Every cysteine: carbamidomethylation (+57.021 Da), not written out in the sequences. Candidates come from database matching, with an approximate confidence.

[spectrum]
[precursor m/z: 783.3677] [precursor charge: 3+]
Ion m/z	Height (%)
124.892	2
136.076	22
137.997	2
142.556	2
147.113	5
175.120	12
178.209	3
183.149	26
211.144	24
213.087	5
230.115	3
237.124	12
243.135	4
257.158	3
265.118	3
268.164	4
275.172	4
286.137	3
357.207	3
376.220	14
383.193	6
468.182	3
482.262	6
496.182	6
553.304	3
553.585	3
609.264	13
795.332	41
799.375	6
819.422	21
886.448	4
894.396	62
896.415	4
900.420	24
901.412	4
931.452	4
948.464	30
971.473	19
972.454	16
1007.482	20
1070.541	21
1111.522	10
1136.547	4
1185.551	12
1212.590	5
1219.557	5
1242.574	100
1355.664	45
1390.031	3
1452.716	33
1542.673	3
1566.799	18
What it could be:
- DNEHLADVLETYEDNTLTQK - 0.99
PTMs: none
Molecular formula: C99H154N26O40
Monoisotopic mass: 2347.0816 Da
Precursor mass error: -0.1 ppm
Share of listed intensity explained: 36%
Backbone bonds with an ion: 11 of 19
Precursor neutral mass: 2347.081 Da
Order not shown by the fragments: D1-H4, A6-D7, E10-T11, D14-L17
Fragment annotation:
894.396 → b8+
795.332 → b7+
948.464 → y8+
136.076 → imm. Y
819.422 → y7+
1007.482 → b9+
376.220 → y3+
609.264 → b5+
1111.522 → y9+
496.182 → b4+
1219.557 → b11-H2O+
147.113 → y1+
275.172 → y2+
468.182 → a4+

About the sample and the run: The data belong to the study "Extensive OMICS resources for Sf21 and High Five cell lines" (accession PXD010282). Organisms in this study: Spodoptera frugiperda and Trichoplusia ni. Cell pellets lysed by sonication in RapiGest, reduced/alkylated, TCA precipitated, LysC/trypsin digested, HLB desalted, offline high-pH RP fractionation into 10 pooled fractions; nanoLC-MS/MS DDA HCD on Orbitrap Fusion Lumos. Cleavage enzyme: trypsin. Fragment peaks have been charge-reduced to 1+ wherever their charge could be determined.